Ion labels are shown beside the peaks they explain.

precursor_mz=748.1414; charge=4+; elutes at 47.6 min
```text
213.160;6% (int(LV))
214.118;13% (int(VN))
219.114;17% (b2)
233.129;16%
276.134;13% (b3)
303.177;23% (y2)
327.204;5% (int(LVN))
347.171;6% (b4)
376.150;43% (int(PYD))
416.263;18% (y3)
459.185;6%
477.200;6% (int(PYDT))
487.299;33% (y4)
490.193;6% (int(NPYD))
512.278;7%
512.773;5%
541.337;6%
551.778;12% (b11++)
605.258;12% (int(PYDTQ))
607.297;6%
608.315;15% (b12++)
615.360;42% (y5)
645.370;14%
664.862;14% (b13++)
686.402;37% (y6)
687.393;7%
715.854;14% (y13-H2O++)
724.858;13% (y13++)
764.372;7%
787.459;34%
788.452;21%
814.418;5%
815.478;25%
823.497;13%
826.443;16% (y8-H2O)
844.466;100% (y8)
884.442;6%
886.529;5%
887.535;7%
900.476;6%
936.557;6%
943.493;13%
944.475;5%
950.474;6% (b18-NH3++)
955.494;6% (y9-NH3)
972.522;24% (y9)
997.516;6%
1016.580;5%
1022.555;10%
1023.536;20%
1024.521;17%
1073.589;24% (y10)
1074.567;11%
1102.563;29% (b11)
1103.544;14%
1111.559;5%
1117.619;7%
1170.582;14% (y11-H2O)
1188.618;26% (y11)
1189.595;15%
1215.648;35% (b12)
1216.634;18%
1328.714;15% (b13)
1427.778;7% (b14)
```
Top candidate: FAGAAEQLKS[Formyl]ALLVNPYDTQGTAQAIQR
Match confidence: 60%
Lower-ranked matches: FAGAAEQLK[Formyl]SALLVNPYDTQGTAQAIQR, 15%
The peaks do not settle the modification site.
Observed mass: 2988.536 Da

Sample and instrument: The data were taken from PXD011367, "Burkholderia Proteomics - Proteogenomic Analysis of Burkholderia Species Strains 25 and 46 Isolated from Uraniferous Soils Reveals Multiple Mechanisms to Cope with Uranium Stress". Organism(s): Burkholderia sp. H5.7(2011). Experimental condition: strain: SRS-46; genome: SAMN08567954; material: cells; treatment: untreated (no uranium); dose: 0 µM uranium; time: 1 day; medium: 4 M medium with 0.04% yeast extract. Protein digestion was performed with trypsin. Mass spectrometer used: Q Exactive.